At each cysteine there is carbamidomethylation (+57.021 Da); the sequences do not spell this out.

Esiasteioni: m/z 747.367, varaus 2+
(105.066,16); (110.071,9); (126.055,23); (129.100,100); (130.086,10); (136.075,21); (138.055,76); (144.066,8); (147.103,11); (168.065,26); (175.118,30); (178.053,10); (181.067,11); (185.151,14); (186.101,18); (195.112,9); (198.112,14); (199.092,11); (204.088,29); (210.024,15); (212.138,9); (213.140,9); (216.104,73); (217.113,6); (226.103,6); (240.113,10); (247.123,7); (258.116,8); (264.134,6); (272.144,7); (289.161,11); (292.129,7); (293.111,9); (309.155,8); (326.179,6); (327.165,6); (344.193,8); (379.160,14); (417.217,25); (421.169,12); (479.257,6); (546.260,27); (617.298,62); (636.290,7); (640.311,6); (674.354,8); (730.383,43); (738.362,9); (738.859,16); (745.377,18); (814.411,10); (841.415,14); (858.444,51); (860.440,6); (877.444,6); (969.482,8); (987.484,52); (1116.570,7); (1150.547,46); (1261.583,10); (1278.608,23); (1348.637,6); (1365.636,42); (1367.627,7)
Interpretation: GSKMSCLLAEQNR
Confidence: almost certain, 99%
Mods: only the fixed ones | Formula: C59H104N20O21S2 | Theoretical neutral mass: 1492.7126 Da | Share of listed intensity explained: 19% | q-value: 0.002 | Protein: Protein strawberry notch homolog 2 (Sbno2, Q7TNB8) | Organism: Mus musculus | Measured neutral mass: 1492.719 Da | Residues whose order the peaks leave open: G1-L7
Matched peaks:
(105.066,16) ?; (110.071,9) ?; (126.055,23) ?; (129.100,100) ?; (130.086,10) ?; (136.075,21) ?; (138.055,76) ?; (144.066,8) ?; (147.103,11) ?; (168.065,26) ?; (175.118,30) y1; (178.053,10) ?; (181.067,11) ?; (185.151,14) ?; (186.101,18) ?; (195.112,9) ?; (198.112,14) ?; (199.092,11) ?; (204.088,29) ?; (210.024,15) ?; (212.138,9) ?; (213.140,9) ?; (216.104,73) ?; (217.113,6) ?; (226.103,6) ?; (240.113,10) ?; (247.123,7) ?; (258.116,8) ?; (264.134,6) ?; (272.144,7) ?; (289.161,11) y2; (292.129,7) ?; (293.111,9) ?; (309.155,8) ?; (326.179,6) ?; (327.165,6) ?; (344.193,8) ?; (379.160,14) ?; (417.217,25) y3; (421.169,12) ?; (479.257,6) ?; (546.260,27) y4; (617.298,62) y5; (636.290,7) ?; (640.311,6) ?; (674.354,8) ?; (730.383,43) y6; (738.362,9) precursor-H2O^2; (738.859,16) precursor-H2O^2 13C; (745.377,18) ?; (814.411,10) ?; (841.415,14) ?; (858.444,51) ?; (860.440,6) ?; (877.444,6) ?; (969.482,8) ?; (987.484,52) ?; (1116.570,7) ?; (1150.547,46) ?; (1261.583,10) ?; (1278.608,23) ?; (1348.637,6) ?; (1365.636,42) ?; (1367.627,7) ?

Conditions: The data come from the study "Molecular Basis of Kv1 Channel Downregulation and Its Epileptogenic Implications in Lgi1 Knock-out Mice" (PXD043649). Source organism: Mus musculus. Sample details: extract: anti-Kv1.2 immunoprecipitate (CHAPS-solubilised). Proteolytic enzyme: trypsin. Tandem mass spectra were obtained on Q Exactive.